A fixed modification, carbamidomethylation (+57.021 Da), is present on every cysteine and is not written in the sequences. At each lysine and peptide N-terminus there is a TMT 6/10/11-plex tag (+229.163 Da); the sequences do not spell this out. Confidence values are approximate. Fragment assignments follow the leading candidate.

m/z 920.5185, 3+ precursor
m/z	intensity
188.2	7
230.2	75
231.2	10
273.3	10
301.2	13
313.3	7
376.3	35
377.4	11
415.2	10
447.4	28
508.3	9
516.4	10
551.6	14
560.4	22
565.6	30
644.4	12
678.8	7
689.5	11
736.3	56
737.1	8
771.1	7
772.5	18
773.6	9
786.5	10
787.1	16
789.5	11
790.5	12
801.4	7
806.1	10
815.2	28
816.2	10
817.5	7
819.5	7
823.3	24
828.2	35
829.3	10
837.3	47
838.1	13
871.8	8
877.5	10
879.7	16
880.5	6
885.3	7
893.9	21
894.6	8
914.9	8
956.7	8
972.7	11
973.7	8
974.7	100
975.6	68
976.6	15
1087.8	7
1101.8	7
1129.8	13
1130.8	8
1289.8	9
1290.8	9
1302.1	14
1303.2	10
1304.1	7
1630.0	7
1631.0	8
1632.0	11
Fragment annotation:
- a1, 273.3
- b1, 301.2
- y1, 376.3
- y1 M+1, 377.4
- y2, 447.4
- b3, 516.4
- y3, 560.4
- b6^2, 565.6
- b4, 644.4
- b8^2, 678.8
- y4, 689.5
- b9^2, 736.3
- b5 or y5-18, 772.5
- b10^2, 786.5
- y5, 790.5
- b11-18^2, 828.2
- b11^2, 837.3
- y6, 877.5
- b12^2, 893.9
- parent-18^3, 914.9
- y7-18, 956.7
- y7, 974.7
- y7 M+1, 975.6
- y8, 1087.8
- a6, 1101.8
- b6, 1129.8
- b6 M+1, 1130.8
- y10, 1289.8
- y10 M+1, 1290.8
- y13, 1631.0
Possible peptides: {"ASQQQKPEDTTIPSTELAK": "99%"}
Mods: only the fixed ones
Formula: C111[13C]12H206N27[15N]3O40
Theoretical neutral mass: 2758.5321 Da
Mass error: +0.6 ppm
Intensity explained: 60%
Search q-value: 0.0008
From protein: 26S proteasome non-ATPase regulatory subunit 8 (PSMD8, P48556)
Position in protein: 319-337
Organism: Homo sapiens
Cleavage: one end was not made by the enzyme
Order not fixed by the main ion series: S2-Q3, Q5-K6, P7-E8

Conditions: The analysed material came from Homo sapiens. Proteolysis was carried out with trypsin. The measurements used Orbitrap Fusion as the mass spectrometer and HCD for fragmentation. Fragment m/z values are accurate only to about 0.5.